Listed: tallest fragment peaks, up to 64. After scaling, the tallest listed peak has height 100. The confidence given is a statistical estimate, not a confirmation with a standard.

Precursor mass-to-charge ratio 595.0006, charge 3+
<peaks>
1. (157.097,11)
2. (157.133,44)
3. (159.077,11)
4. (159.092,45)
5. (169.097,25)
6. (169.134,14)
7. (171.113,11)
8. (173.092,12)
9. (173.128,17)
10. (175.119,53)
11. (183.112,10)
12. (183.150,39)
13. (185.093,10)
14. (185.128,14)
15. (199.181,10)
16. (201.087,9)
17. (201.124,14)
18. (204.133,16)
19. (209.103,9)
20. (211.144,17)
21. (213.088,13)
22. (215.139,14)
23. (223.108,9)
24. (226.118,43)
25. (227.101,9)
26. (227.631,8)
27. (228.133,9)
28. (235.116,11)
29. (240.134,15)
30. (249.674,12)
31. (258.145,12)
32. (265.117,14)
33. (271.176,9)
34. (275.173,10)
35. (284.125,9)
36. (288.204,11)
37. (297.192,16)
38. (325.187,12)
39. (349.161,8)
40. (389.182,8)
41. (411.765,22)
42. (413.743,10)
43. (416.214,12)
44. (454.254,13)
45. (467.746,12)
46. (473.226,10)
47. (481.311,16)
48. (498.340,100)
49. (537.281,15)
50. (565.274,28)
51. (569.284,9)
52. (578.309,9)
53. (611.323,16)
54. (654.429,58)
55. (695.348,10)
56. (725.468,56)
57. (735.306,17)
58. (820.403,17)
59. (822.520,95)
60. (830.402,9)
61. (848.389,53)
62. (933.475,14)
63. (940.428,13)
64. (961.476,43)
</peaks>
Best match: LN[+0.9840]AQHPDALPAGVPIIR (55%); alternatively LNAQ[+0.9840]HPDALPAGVPIIR (40%)
Observed mass: 1781.980 Da
Labelled peaks (top candidate):
157.10: internal-GV
157.13: internal-AL-CO
169.10: internal-PA
175.12: y_1
183.15: internal-LP-CO
185.09: internal-PD-CO
185.13: internal-AL
201.12: a_2
211.14: internal-LP
213.09: internal-PD
226.12: internal-PAG
228.13: internal-AGV
249.67: y_4 2+
271.18: y_2-NH3
284.13: internal-PDA
288.20: y_2
325.19: internal-PAGV
389.18: b_7 2+
411.77: y_8 2+
481.31: y_4-NH3
498.34: y_4
537.28: a_5
565.27: b_5
654.43: y_6
725.47: y_7
822.52: y_8
848.39: b_8
933.48: a_9
961.48: b_9

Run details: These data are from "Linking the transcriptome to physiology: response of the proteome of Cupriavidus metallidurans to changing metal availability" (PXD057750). Sample origin: Cupriavidus metallidurans CH34. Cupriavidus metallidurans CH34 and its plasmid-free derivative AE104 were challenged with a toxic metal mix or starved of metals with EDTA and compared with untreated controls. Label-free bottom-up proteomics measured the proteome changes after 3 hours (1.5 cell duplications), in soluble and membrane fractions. Conditions of this sample: medium: Tris-buffered mineral salt medium with sodium gluconate. Protease: trypsin. Instrument and fragmentation method: Orbitrap Exploris 480, HCD.